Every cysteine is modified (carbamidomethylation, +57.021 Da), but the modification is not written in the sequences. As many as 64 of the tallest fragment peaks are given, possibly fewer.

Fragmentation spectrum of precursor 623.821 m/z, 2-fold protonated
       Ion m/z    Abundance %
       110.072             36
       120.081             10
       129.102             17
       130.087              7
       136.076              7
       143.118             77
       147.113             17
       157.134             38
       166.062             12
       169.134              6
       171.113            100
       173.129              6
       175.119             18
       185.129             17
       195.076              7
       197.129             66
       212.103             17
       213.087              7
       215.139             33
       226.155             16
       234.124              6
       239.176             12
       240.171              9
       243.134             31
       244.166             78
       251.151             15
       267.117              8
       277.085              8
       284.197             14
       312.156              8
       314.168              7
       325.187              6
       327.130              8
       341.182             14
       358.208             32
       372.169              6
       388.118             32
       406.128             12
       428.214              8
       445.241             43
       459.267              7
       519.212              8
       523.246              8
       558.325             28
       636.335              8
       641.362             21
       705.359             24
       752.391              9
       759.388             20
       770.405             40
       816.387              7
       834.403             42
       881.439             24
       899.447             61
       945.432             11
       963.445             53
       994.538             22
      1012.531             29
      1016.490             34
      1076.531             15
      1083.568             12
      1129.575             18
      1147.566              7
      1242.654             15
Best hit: VAIEEM(+15.99)LSNPK
Confidence: almost certain
Molecular formula: C53H91N13O19S
Calculated mass: 1245.6275 Da
Explained intensity: 69%
Backbone bonds with an ion: 10 of 10
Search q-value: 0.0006
Precursor neutral mass: 1245.627 Da
Residues the ladder does not order: none
Matched peaks: 171.113 b2, 244.166 y2, 143.118 a2, 899.447 y8-CH4SO, 963.445 y8, 445.241 y4, 834.403 y7, 770.405 y7-CH4SO, 157.134 internal AI-CO, 215.139 internal IE-CO, 358.208 y3, 388.118 internal EEM(+15.99)-H2O, 243.134 internal IE, 1012.531 y9-CH4SO, 558.325 y5, 705.359 y6, 641.362 y6-CH4SO, 129.102 y1-H2O, 147.113 y1, 185.129 internal AI, 212.103 internal NP, 226.155 y2-H2O, 1076.531 y9, 341.182 y3-NH3, 284.197 b3, 406.128 internal EEM(+15.99), 1083.568 y10-CH4SO, 945.432 y8-H2O, 277.085 internal EM(+15.99), 428.214 y4-NH3, 519.212 internal IEEM(+15.99), 816.387 y7-H2O, 1147.566 y10, 130.087 y1-NH3

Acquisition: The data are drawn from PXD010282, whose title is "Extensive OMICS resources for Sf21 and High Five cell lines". The study covers Spodoptera frugiperda and Trichoplusia ni. Experimental condition: strain: Sf21; material: cells; extract: tryptic peptides, high pH reversed-phase prefractionated; method: MaxQuant Andromeda peak list, HCD FTMS. Protease for the digest: trypsin. Fragments with a clear isotope pattern were recalculated as singly charged ions.